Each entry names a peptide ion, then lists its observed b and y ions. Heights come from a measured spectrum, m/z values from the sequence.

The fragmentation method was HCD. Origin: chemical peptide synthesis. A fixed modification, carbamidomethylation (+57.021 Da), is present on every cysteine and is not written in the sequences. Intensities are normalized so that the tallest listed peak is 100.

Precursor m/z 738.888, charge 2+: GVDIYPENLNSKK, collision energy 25
147.11	2	y1+
157.10	4	b2+
272.12	31	b3+
275.21	1	y2+
362.24	1	y3+
385.21	30	b4+
465.26	8	y8++
476.28	2	y4+
546.79	15	y9++
548.27	15	b5+
589.37	1	y5+
603.33	9	y10++
645.32	1	b6+
660.84	17	y11++
703.41	3	y6+
710.38	1	y12++
774.37	1	b7+
832.45	3	y7+
929.51	100	y8+
1092.57	41	y9+
1205.65	2	y10+
1320.68	5	y11+
1330.66	1	b12+

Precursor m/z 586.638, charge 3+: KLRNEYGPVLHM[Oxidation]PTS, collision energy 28
104.05	5	imm(M)
106.05	22	y1+
207.10	7	y2+
304.15	66	y3+
321.19	10	b5++
402.72	22	b6++
431.23	36	b7++
449.23	21	y8++
451.19	17	y4+
477.74	9	y9++
479.76	15	b8++
529.29	19	b9++
585.84	20	b10++
588.24	7	y5+
641.37	8	b5+
654.36	62	b11++
701.33	8	y6+
727.88	100	b12++
804.44	14	b6+
815.41	19	y14++
826.93	10	b14++
861.46	29	b7+
897.45	13	y8+
954.47	8	y9+

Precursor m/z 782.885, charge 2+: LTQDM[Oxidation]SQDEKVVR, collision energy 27
175.12	34	y1+
215.14	14	b2+
274.19	27	y2+
373.26	26	y3+
458.22	14	b4+
554.28	31	y9++
611.79	28	y10++
630.39	43	y5+
675.82	100	y11++
726.34	93	y12++
745.42	24	y6+
873.48	21	y7+
935.38	18	b8+
960.51	53	y8+
1107.55	28	y9+
1192.52	14	b10+
1222.57	41	y10+
1291.58	18	b11+
1350.63	22	y11+
1390.65	17	b12+